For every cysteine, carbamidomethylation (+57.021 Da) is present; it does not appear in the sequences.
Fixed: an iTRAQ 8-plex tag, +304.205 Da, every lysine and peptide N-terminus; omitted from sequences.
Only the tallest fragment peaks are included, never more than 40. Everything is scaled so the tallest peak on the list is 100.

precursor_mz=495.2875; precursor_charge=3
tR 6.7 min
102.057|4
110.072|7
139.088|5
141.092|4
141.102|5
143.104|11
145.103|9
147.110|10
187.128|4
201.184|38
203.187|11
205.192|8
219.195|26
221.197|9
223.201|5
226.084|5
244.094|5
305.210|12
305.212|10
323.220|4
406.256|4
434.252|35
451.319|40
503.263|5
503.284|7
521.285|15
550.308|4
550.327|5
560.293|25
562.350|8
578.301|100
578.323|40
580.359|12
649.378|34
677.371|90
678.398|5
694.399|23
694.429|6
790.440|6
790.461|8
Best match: ESGVINEK
Certainty: 0.99
Runners-up: none
Elemental formula: C50[13C]14H110N16[15N]2O21
Theoretical neutral mass: 1482.8503 Da
Intensity explained: 62%
Bond coverage: 7 of 7
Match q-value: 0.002
Observed mass: 1482.841 Da
Order not shown by the fragments: none
Fragment annotation: cleaved tag 305.210; a1+ 406.256; b1+ 434.252; y1+ 451.319; b2+ 521.285; a3+ 550.308; b3-H2O+ 560.293; y2-H2O+ 562.350; b3+ 578.301; y2+ 580.359; a4+ 649.378; b4+ 677.371; y3+ 694.399; b5+ 790.461

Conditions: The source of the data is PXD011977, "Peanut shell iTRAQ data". The sample comes from Arachis hypogaea. Recorded for this sample: run type: fraction series; material: shell; extract: high-pH reversed-phase peptide fraction; itraq channels: mixed treatment conditions. Proteolysis: trypsin. The mass spectrometer used for acquisition was TripleTOF 5600.